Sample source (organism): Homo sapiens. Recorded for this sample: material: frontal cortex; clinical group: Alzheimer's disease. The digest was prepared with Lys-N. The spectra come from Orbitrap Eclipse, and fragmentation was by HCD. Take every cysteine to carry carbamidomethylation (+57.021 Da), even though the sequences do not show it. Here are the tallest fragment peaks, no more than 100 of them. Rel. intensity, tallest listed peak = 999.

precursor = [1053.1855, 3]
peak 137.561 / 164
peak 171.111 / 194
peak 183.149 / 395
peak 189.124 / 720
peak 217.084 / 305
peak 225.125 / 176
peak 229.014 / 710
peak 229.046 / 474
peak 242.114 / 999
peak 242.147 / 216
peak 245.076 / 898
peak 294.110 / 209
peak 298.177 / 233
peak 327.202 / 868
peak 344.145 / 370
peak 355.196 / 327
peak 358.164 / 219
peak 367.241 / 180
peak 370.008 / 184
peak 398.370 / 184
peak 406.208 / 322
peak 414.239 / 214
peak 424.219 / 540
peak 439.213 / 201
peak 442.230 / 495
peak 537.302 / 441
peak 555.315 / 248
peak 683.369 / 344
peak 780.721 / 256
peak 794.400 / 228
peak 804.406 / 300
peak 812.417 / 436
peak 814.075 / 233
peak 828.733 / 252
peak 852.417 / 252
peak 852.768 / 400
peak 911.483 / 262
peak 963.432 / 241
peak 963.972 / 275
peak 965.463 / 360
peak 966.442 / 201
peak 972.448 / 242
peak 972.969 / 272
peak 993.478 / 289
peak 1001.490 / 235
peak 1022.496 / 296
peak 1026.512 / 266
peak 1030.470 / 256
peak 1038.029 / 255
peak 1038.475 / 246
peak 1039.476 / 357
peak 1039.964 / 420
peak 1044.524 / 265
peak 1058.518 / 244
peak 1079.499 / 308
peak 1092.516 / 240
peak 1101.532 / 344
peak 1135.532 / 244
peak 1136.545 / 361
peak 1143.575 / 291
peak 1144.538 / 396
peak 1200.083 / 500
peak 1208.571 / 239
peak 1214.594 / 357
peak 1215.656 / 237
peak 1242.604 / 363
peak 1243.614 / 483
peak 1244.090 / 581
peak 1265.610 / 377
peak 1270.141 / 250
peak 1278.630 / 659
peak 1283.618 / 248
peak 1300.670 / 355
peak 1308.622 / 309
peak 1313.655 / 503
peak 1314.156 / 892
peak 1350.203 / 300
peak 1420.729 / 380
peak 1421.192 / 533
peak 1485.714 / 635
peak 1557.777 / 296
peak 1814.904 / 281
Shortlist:
- SGPLSLQEVDEQPQHPLHVTYAGAAVDELG 0.90
Modifications: none | Molecular formula: C138H213N37O48 | Mass error: -0.5 ppm | Share of listed intensity explained: 34% | Bond coverage: 13 of 29 | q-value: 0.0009 | Protein: Phosphatidylethanolamine-binding protein 1 (PEBP1, P30086) | Taxon: Homo sapiens | Specificity: one end was not made by the enzyme | Stretches of unproven order: S1-P3, E11-Q12, P13-T20, Y21-G23, V26-E28, L29-G30
Assigned peaks: 189.12 (y2), 965.46 (y10), 242.11 (b3), 355.20 (b4), 442.23 (b5), 555.32 (b6), 683.37 (b7), 812.42 (b8), 911.48 (b9), 1026.51 (b10), 1283.62 (b12), 1242.60 (b23^2), 1313.66 (b25^2), 424.22 (b5-H2O), 537.30 (b6-H2O), 794.40 (b8-H2O), 1265.61 (b12-H2O), 327.20 (a4), 414.24 (a5), 298.18 (int PLS), 344.15 (int EVD), 358.16 (int DEL), 1314.16 (b25^2 13C)